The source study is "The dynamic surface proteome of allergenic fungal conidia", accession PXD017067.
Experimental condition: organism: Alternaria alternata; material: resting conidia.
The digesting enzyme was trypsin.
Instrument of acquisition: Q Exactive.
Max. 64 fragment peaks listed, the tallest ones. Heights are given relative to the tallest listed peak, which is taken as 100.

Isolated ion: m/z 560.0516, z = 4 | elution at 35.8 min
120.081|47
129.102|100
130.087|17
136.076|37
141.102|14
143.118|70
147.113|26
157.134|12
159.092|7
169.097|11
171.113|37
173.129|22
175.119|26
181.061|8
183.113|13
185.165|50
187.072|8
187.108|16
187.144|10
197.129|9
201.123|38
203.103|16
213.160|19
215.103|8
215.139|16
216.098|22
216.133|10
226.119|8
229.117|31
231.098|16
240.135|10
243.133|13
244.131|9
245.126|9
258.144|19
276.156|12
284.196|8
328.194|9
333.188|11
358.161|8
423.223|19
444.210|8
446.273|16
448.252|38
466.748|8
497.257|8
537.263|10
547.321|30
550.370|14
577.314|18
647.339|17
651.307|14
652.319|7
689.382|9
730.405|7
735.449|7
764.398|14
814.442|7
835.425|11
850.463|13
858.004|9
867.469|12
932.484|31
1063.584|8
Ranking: {"KHISDVGQQLIEDNIVSVSR": 0.60}
Measured neutral mass: 2236.177 Da
Marked peaks:
y4 448.25
y5 547.32
y1 175.12
y2-NH3 245.13
b9^2+ 497.26
Apparently also in the isolation window: AVLVTENVDKAIFEK, 3+, precursor 559.31. Ions: y1 147.11, b2 171.11, y2 276.16, b3 284.20, y3 423.22, y7 850.46, y9 1063.58